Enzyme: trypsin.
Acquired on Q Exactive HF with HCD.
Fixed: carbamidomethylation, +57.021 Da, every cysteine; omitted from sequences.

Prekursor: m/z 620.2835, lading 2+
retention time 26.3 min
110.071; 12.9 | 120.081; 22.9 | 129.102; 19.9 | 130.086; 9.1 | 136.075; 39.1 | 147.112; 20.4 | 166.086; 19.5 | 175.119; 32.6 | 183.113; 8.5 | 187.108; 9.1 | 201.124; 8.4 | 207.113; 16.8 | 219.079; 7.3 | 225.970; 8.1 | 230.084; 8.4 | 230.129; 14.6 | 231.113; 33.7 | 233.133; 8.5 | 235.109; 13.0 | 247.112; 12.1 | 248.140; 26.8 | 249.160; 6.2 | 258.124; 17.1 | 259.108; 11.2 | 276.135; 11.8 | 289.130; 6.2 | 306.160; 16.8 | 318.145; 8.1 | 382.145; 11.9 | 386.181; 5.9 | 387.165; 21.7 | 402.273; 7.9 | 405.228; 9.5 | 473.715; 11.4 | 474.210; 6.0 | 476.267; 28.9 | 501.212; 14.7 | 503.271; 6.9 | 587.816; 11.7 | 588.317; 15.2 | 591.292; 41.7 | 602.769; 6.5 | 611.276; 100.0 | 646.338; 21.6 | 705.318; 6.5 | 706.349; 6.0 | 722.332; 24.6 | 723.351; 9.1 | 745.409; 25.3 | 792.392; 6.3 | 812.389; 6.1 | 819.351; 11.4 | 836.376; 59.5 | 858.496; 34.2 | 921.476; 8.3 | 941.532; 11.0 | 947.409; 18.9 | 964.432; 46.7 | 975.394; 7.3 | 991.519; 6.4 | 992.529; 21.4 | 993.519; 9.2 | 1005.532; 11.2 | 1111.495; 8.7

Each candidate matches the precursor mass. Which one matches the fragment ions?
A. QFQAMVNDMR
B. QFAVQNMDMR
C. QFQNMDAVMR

Answer: C
How many b and y ions does each candidate match? 6 for A, 5 for B and 10 for C.

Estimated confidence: 99%
Identified fragments:
- 611.276: precursor-H2O++
- 836.376: y7
- 964.432: y8
- 591.292: y5
- 175.119: y1
- 476.267: y4
- 248.140: a2
- 722.332: y6
- 120.081: immonium F
- 387.165: b3-NH3
- 947.409: y8-NH3
- 258.124: b2-H2O
- 306.160: y2
- 501.212: b4-NH3
- 276.135: b2
- 819.351: y7-NH3
- 473.715: y8-H2O++
- 259.108: b2-NH3
- 405.228: y3
- 1111.495: y9
- 289.130: y2-NH3
- 474.210: y8-NH3++
- 386.181: b3-H2O